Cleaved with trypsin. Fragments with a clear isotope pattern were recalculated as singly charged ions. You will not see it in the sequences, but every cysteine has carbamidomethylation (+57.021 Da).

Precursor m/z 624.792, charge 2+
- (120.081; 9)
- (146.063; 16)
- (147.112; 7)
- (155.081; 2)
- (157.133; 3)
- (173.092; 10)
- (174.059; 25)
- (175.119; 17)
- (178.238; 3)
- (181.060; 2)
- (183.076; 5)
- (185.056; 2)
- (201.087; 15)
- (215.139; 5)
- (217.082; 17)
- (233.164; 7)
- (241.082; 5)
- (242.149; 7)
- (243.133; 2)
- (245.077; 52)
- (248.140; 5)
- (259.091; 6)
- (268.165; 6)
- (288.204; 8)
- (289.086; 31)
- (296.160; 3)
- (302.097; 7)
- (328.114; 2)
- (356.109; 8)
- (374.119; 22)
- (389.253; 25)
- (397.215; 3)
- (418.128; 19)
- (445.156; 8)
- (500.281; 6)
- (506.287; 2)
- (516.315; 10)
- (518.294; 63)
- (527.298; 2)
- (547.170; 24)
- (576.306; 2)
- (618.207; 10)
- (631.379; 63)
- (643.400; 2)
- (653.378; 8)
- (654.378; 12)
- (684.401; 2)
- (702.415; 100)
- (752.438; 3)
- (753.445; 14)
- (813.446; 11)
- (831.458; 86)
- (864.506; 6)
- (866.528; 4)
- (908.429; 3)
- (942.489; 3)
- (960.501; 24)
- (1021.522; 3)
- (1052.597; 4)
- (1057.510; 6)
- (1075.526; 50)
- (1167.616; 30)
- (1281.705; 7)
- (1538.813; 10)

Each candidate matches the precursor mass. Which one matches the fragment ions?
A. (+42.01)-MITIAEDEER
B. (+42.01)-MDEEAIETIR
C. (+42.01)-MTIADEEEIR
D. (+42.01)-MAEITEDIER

B ((+42.01)-MDEEAIETIR). Matched fragment ions of the b and y series: 3 for A, 14 for B, 4 for C and 3 for D.

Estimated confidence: 99%
Annotated peaks:
| m/z | ion |
|---|---|
| 146.063 | a1 |
| 173.092 | int(EA-CO) |
| 174.059 | b1 |
| 175.119 | y1 |
| 183.076 | int(EA-H2O) |
| 201.087 | int(EA) |
| 215.139 | int(TI) |
| 217.082 | int(DE-CO) |
| 241.082 | int(EE-H2O) |
| 243.133 | int(IE) |
| 245.077 | int(DE) |
| 259.091 | int(EE) |
| 288.204 | y2 |
| 289.086 | b2 |
| 356.109 | int(DEE-H2O) |
| 374.119 | int(DEE) |
| 389.253 | y3 |
| 418.128 | b3 |
| 445.156 | int(DEEA) |
| 500.281 | y4-H2O |
| 518.294 | y4 |
| 547.170 | b4 |
| 618.207 | b5 |
| 631.379 | y5 |
| 684.401 | y6-H2O |
| 702.415 | y6 |
| 813.446 | y7-H2O |
| 831.458 | y7 |
| 942.489 | y8-H2O |
| 960.501 | y8 |
| 1057.510 | y9-H2O |
| 1075.526 | y9 |